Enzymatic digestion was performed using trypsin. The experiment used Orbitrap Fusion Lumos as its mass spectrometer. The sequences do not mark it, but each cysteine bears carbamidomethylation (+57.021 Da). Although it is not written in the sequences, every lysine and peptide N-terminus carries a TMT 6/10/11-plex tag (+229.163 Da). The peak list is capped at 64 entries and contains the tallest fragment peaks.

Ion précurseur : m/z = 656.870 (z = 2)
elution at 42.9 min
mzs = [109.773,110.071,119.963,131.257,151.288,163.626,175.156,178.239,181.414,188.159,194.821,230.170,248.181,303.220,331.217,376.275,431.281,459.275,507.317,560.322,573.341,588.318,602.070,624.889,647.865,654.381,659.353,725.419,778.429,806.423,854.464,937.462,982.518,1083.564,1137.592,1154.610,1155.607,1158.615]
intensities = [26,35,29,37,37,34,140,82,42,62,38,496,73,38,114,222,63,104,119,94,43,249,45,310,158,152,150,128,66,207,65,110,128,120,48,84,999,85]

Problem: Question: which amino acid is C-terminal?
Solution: It is lysine (K).

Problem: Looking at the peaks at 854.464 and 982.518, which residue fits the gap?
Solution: The spacing of 128.054 matches glutamine (Q), whose residue mass is 128.059.

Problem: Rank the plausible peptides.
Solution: TQEAFMK
Chance of being right: 0.99

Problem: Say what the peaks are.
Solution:
230.170: tag ion
303.220: a1
331.217: b1
376.275: y1
431.281: a2
459.275: b2
507.317: y2
560.322: a3
588.318: b3
647.865: prec-H2O(2+)
654.381: y3
659.353: b4
725.419: y4
778.429: a5
806.423: b5
854.464: y5
937.462: b6
982.518: y6